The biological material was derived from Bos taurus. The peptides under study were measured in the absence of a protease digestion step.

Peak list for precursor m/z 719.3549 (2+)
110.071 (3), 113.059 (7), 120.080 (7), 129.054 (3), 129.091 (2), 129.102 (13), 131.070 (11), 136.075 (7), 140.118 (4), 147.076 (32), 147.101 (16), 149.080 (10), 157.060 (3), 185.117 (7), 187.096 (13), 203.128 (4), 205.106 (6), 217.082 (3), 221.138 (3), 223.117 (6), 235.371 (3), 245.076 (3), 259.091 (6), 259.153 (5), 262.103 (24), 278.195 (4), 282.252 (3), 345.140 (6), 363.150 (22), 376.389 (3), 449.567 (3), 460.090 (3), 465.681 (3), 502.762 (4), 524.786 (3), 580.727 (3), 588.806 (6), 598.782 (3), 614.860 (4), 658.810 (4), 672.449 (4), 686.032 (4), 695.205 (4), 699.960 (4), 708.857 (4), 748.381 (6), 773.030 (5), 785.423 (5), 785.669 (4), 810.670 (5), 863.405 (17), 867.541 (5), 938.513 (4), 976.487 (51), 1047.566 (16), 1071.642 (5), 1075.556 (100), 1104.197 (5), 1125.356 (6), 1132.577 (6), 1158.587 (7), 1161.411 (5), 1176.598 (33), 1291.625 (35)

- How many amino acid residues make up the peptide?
  12 amino acid residues.

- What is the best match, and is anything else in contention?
  APFRFEDLVTDQ (near certain, 99%)

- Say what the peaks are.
  147.076 (y_1); 262.103 (y_2); 363.150 (y_3); 748.381 (b_6); 863.405 (b_7); 976.487 (b_8); 1075.556 (b_9); 1176.598 (b_10); 588.806 (b_10²⁺); 1291.625 (b_11); 245.076 (y_2-NH3); 345.140 (y_3-H2O); 1158.587 (b_10-H2O); 1047.566 (a_9); 217.082 (int(TD)); 120.080 (Imm-F)

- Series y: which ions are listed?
  y1, y2 and y3.

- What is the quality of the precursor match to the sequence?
  The deviation from the calculated m/z of 719.3541 is +1.1 ppm.